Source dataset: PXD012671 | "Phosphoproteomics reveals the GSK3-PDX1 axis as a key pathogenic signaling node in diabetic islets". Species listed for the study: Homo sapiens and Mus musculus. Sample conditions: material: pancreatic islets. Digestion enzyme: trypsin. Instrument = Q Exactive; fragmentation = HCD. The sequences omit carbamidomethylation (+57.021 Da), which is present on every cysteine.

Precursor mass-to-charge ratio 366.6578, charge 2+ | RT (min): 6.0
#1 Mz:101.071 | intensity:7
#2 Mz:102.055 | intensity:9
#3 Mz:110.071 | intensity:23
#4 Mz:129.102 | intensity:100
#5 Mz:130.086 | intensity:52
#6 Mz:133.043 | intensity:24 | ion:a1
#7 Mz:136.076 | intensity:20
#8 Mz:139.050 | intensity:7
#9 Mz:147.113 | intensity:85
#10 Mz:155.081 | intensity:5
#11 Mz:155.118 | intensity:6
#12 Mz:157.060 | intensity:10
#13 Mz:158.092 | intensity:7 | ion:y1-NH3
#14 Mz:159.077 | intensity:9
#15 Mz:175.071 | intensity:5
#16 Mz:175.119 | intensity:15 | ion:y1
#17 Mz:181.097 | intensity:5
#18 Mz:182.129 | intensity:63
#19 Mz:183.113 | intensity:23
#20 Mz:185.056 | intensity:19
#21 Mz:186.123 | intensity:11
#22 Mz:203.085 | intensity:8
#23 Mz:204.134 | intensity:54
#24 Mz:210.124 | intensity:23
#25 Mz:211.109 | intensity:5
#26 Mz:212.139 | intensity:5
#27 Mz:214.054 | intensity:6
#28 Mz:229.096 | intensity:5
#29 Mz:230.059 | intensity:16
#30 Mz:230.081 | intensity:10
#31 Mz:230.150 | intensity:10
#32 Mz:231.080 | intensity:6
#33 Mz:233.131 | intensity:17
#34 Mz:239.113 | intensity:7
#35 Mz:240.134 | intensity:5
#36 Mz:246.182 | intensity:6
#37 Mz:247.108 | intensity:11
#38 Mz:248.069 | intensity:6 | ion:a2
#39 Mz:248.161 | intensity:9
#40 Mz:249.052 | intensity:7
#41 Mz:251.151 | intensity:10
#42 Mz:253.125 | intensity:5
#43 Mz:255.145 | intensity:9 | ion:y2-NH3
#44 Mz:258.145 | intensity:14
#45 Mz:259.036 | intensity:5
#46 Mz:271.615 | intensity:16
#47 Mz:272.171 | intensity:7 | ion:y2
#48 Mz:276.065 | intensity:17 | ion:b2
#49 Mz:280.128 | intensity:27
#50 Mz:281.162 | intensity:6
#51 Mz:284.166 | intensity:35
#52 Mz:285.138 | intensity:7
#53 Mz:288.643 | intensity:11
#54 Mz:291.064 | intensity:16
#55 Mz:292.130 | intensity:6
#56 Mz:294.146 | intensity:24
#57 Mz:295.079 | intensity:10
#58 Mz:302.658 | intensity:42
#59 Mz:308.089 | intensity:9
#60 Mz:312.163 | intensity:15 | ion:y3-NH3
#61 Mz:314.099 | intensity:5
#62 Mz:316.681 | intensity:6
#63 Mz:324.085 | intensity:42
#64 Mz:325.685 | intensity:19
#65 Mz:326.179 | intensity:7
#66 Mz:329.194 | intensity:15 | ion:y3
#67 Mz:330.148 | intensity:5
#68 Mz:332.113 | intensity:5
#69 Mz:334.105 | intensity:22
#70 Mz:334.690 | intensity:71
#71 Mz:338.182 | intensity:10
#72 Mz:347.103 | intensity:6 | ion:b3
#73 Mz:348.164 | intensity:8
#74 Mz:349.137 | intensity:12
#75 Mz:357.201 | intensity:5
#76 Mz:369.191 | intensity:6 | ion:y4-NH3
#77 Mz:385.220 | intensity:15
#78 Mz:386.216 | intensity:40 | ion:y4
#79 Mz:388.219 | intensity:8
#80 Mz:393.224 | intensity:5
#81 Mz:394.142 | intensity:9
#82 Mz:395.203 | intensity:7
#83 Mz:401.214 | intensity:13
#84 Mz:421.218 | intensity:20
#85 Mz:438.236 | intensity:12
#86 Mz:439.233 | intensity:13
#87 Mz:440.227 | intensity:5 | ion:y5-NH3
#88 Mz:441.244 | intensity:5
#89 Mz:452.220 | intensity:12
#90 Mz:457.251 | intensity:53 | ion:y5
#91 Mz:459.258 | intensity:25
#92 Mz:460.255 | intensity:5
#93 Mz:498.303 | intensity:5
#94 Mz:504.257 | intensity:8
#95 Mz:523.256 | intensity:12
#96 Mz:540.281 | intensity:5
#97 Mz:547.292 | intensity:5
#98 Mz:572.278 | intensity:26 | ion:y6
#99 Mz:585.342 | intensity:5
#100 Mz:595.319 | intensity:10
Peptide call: CDAGGPR
Posterior probability: 99%
Next best: none
Calculated mass: 731.3021 Da
Precursor mass error: -1.4 ppm
Bond coverage: 6 of 6
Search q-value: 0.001
Source protein: THUMP domain-containing protein 1 (THUMPD1, Q9NXG2)
Measured neutral mass: 731.301 Da